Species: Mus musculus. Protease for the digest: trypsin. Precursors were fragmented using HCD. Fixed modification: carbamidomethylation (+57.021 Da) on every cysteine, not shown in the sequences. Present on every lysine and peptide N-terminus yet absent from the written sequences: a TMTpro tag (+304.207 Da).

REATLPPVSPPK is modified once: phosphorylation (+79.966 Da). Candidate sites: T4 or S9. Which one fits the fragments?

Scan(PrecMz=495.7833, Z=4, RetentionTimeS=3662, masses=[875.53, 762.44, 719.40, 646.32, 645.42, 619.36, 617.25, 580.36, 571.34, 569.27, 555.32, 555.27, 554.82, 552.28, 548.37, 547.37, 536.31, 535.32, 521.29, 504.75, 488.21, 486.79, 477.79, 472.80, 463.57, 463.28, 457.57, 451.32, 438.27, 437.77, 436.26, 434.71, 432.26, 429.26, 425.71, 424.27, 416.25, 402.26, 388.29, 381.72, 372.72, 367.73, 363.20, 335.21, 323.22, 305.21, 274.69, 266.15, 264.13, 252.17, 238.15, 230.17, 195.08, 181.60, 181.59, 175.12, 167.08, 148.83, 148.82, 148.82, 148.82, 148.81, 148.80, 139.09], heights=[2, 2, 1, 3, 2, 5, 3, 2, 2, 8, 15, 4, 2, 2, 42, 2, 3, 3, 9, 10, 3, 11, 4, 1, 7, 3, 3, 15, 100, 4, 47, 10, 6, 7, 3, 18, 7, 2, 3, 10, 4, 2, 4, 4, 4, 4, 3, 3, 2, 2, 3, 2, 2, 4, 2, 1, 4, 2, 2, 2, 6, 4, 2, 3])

A modification at S9 accounts for b4++ at 381.72, b5++ at 438.27 and b6++ at 486.79, whereas one at T4 does not. The peptide is REATLPPVS[+79.9663]PPK, with the modification on S9.

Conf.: very strong
Peak assignments: y2++ 274.69; tag ion 305.21; y3++ 323.22; b4-H2O++ 372.72; b4++ 381.72; b5-H2O++ 429.26; b5++ 438.27; y1 451.32; b6-H2O++ 477.79; b6++ 486.79; b7++ 535.32; y2 548.37; b9-H3PO4++ 619.36; y3 645.42; b4 762.44; b5 875.53